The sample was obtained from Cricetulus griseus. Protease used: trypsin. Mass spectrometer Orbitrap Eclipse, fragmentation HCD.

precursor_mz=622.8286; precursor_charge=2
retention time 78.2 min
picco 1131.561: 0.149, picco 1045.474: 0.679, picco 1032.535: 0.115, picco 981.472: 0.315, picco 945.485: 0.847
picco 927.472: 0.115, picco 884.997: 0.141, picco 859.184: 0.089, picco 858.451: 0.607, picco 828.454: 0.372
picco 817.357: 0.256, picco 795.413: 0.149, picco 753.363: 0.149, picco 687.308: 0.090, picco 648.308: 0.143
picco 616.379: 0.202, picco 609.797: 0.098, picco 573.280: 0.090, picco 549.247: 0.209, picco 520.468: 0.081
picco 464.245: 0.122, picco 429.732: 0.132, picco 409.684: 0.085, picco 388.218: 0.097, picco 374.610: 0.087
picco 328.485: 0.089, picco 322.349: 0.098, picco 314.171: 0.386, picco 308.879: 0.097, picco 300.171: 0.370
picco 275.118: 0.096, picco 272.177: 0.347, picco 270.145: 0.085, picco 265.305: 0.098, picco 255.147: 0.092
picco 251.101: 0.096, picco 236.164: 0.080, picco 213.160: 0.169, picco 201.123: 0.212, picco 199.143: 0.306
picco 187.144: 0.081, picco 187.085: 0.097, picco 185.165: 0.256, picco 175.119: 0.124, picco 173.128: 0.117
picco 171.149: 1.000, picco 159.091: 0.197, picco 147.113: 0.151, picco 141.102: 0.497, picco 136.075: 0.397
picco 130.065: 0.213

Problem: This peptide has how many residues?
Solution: 11 residues long.

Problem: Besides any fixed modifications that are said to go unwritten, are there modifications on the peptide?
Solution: No.

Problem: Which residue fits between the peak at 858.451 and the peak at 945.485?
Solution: The residue matching the gap of 87.034 is serine (S), residue mass 87.032.

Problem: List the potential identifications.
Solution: IWSPLVSEEGK
Certainty: 0.99
Runners-up: -

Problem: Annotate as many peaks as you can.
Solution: 147.113 y1 +K | 549.247 y5 | 648.308 y6 +V | 858.451 y8 +PL | 429.732 y8²⁺ | 945.485 y9 +S | 1131.561 y10 +W | 300.171 b2 +IW | 927.472 y9-H2O | 464.245 y9-H2O²⁺ | 272.177 a2 | 159.091 immonium W